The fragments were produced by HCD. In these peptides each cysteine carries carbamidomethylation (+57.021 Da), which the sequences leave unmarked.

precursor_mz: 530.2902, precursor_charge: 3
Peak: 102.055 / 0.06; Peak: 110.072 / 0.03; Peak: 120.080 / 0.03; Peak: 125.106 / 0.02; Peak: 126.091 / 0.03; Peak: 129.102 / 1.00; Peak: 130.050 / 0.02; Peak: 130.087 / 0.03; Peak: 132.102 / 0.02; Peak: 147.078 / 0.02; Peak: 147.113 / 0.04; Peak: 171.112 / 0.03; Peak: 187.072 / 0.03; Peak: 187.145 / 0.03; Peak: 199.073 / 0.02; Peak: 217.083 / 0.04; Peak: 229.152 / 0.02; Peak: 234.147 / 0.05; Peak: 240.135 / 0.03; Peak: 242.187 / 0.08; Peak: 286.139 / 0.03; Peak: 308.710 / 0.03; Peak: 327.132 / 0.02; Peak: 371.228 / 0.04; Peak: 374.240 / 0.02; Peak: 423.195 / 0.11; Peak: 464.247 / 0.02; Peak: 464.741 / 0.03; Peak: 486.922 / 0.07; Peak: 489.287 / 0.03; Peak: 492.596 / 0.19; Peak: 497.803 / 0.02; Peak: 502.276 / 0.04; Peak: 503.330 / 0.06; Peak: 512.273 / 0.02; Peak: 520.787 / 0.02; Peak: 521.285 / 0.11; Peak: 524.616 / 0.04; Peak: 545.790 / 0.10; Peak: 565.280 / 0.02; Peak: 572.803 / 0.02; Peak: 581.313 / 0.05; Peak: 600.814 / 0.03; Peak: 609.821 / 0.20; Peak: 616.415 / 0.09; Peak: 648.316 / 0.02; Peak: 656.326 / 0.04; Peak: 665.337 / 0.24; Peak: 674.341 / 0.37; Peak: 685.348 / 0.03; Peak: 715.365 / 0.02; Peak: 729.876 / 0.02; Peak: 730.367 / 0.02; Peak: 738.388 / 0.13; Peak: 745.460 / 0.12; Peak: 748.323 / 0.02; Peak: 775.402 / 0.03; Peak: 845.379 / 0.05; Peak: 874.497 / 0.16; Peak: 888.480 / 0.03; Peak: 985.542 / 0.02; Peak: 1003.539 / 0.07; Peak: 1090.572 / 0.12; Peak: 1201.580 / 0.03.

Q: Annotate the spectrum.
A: 102.055 E immonium | 129.102 y1-H2O | 130.087 y1-NH3 | 147.113 y1 | 187.072 int. EG | 199.073 int. SE-H2O | 217.083 int. SE | 234.147 y2 | 242.187 b2 | 308.710 y5 2+ | 371.228 b3 | 492.596 y13 3+ | 502.276 y8 2+ | 503.330 y4 | 524.616 parent-NH3 3+ | 545.790 y9 2+ | 572.803 y10-NH3 2+ | 581.313 y10 2+ | 600.814 y11-H2O 2+ | 609.821 y11 2+ | 616.415 y5 | 665.337 y12-H2O 2+ | 674.341 y12 2+ | 715.365 b7 | 729.876 y13-NH3 2+ | 738.388 y13 2+ | 745.460 y6 | 874.497 y7 | 985.542 y8-H2O | 1003.539 y8 | 1090.572 y9

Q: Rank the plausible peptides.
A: LKEGASEEEIRLSK
Confidence: 99%
Next best: none close